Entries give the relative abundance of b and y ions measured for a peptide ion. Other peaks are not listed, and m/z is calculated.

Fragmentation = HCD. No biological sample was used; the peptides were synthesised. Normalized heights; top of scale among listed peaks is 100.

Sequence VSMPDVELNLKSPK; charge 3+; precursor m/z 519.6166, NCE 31
147.113 <2> (y1+)
187.108 <14> (b2+)
244.166 <9> (y2+)
331.198 <12> (y3+)
400.255 <1> (y7++)
459.293 <3> (y4+)
514.311 <9> (y9++)
571.824 <8> (y10++)
620.351 <100> (y11++)
685.871 <15> (y12++)
729.387 <9> (y13++)
799.504 <9> (y7+)
928.546 <11> (y8+)
1027.615 <7> (y9+)
1142.642 <5> (y10+)
1239.694 <8> (y11+)

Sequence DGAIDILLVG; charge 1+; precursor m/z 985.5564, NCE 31
173.056 <5> (b2+)
244.093 <45> (b3+)
357.177 <58> (b4+)
472.204 <100> (b5+)
585.288 <98> (b6+)
698.372 <81> (b7+)
811.456 <19> (b8+)

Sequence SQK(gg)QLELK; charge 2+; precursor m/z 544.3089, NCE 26
147.113 <28> (y1+)
216.098 <47> (b2+)
260.197 <42> (y2+)
389.239 <21> (y3+)
414.714 <1> (b6++)
436.764 <15> (y6++)
458.236 <23> (b3+)
500.793 <10> (y7++)
502.324 <19> (y4+)
586.294 <7> (b4+)
630.382 <36> (y5+)
699.378 <11> (b5+)
828.421 <19> (b6+)
872.520 <100> (y6+)
941.505 <18> (b7+)

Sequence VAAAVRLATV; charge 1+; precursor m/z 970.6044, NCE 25
313.187 <8> (b4+)
412.255 <7> (b5+)
568.357 <50> (b6+)
681.441 <8> (b7+)
752.478 <9> (b8+)
853.525 <20> (b9+)
871.536 <100> (y9+)

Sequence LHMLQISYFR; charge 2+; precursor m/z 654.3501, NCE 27
175.119 <4> (y1+)
251.150 <78> (b2+)
382.191 <30> (b3+)
495.275 <8> (b4+)
572.283 <10> (y4+)
597.808 <54> (y9++)
623.333 <8> (b5+)
685.367 <13> (y5+)
736.417 <3> (b6+)
813.425 <27> (y6+)
926.509 <40> (y7+)
1057.550 <100> (y8+)

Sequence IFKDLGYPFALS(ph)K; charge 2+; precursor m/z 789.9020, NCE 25
147.113 <7> (y1+)
261.160 <20> (b2+)
314.111 <24> (y2+)
389.255 <11> (b3+)
427.195 <7> (y3+)
498.232 <10> (y4+)
504.282 <53> (b4+)
617.366 <56> (b5+)
659.826 <63> (y11++)
674.387 <27> (b6+)
733.360 <32> (y12++)
742.354 <100> (y6+)
837.451 <79> (b7+)
905.417 <17> (y7+)
934.503 <5> (b8+)
962.438 <60> (y8+)
1075.522 <23> (y9+)
1081.572 <11> (b9+)
1152.609 <14> (b10+)
1190.549 <34> (y10+)
1265.693 <19> (b11+)
1318.644 <14> (y11+)

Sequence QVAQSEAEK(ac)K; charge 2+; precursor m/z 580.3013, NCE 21
147.113 <28> (y1+)
228.134 <69> (b2+)
299.171 <33> (b3+)
317.218 <28> (y2+)
427.230 <12> (b4+)
431.219 <30> (y7++)
446.261 <20> (y3+)
466.738 <45> (y8++)
514.262 <4> (b5+)
516.272 <4> (y9++)
517.298 <41> (y4+)
643.305 <3> (b6+)
646.341 <29> (y5+)
714.342 <2> (b7+)
733.373 <100> (y6+)
843.384 <5> (b8+)
861.431 <24> (y7+)
932.468 <95> (y8+)
1013.490 <5> (b9+)
1031.537 <3> (y9+)

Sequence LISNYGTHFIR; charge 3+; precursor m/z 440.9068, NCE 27
175.119 <13> (y1+)
227.175 <14> (b2+)
286.669 <4> (y4++)
288.203 <7> (y2+)
337.193 <3> (y5++)
365.703 <5> (y6++)
435.271 <12> (y3+)
447.235 <29> (y7++)
504.257 <13> (y8++)
547.773 <100> (y9++)
572.330 <16> (y4+)
604.315 <20> (y10++)
673.378 <9> (y5+)
730.399 <41> (y6+)
893.463 <20> (y7+)
1007.506 <3> (y8+)
1094.538 <2> (y9+)

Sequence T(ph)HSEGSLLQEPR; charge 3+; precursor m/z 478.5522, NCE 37
136.589 <1> (y2++)
175.119 <20> (y1+)
272.172 <100> (y2+)
319.080 <4> (b2+)
401.214 <19> (y3+)
529.273 <95> (y4+)
592.176 <2> (b5+)
642.357 <39> (y5+)
679.208 <8> (b6+)
755.441 <2> (y6+)
792.292 <5> (b7+)

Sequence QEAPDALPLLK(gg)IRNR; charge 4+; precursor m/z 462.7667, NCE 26
329.146 <3> (b3+)
375.240 <23> (y8+++)
457.288 <4> (y6++)
507.307 <1> (y12+++)
513.830 <5> (y7++)
541.225 <3> (b5+)
562.357 <100> (y8++)
612.262 <24> (b6+)
725.346 <2> (b7+)

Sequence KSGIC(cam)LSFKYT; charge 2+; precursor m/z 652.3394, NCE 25
120.066 <4> (y1+)
216.134 <4> (b2+)
283.129 <30> (y2+)
386.240 <6> (b4+)
411.224 <6> (y3+)
511.279 <9> (b9++)
546.270 <3> (b5+)
558.292 <5> (y4+)
592.810 <100> (b10++)
645.324 <9> (y5+)
659.354 <12> (b6+)
746.387 <11> (b7+)
893.455 <44> (b8+)
918.439 <7> (y7+)
1021.550 <50> (b9+)
1088.544 <7> (y9+)
1175.577 <16> (y10+)

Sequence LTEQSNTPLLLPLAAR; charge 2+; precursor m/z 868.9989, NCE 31
175.119 <4> (y1+)
215.139 <7> (b2+)
246.156 <4> (y2+)
317.193 <4> (y3+)
344.182 <3> (b3+)
430.277 <2> (y4+)
472.240 <5> (b4+)
482.321 <2> (y9++)
527.330 <68> (y5+)
559.272 <4> (b5+)
640.414 <26> (y6+)
673.315 <2> (b6+)
753.498 <11> (y7+)
774.363 <5> (b7+)
866.582 <5> (y8+)
963.635 <100> (y9+)
1064.683 <18> (y10+)
1178.726 <15> (y11+)
1265.758 <20> (y12+)
1393.816 <3> (y13+)
1522.859 <1> (y14+)

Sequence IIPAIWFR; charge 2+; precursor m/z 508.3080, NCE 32
175.119 <5> (y1+)
227.175 <13> (b2+)
311.179 <1> (y4++)
322.187 <4> (y2+)
395.224 <85> (y6++)
508.267 <26> (y3+)
621.351 <39> (y4+)
692.388 <35> (y5+)
789.441 <100> (y6+)